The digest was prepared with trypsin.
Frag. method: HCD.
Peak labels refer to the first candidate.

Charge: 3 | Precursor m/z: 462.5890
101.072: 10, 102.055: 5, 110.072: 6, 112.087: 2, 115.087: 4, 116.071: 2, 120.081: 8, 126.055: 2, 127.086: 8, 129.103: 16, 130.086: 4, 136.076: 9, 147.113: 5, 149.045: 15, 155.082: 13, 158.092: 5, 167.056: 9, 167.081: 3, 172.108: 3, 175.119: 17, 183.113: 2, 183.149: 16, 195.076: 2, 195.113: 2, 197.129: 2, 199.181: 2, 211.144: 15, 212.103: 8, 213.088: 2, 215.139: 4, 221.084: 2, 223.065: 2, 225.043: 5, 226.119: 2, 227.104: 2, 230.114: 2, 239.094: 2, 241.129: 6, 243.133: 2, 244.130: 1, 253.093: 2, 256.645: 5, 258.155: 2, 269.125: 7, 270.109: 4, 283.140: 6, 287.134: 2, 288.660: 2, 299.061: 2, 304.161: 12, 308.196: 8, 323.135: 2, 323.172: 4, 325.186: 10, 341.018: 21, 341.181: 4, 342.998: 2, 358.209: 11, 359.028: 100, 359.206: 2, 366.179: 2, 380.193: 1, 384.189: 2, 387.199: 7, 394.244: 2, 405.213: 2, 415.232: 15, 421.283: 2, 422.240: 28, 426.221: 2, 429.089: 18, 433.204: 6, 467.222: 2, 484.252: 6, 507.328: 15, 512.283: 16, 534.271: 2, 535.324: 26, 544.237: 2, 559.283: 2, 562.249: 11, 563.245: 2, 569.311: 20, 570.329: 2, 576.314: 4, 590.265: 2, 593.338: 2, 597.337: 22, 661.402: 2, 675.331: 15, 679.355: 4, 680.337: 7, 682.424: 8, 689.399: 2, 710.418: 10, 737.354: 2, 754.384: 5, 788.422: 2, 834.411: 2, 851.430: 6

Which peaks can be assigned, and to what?
y1 (147.113), y3 (358.209), y4 (415.232), y5 (512.283), y5 2+ (256.645), y6 (569.311), y8 (754.384), y9 (851.430), y9 2+ (426.221), b2 (211.144), b3 (308.196), b4 (421.283), b5 (535.324), b7 (689.399), y1-H2O (129.103), y1-NH3 (130.086), y2-NH3 (244.130), y3-NH3 (341.181), y7-NH3 (680.337), y8-NH3 (737.354), y9-NH3 (834.411), a2 (183.149), a5 (507.328), a7 (661.402), int GPG (212.103), int NPG (269.125), int PGQ (283.140), int PLN (325.186), int PGPN (366.179), int PPLN (422.240), int PPLNPG (576.314), immonium Q (101.072)

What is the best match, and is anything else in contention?
* IPPLNPGQGPGPNK - almost certain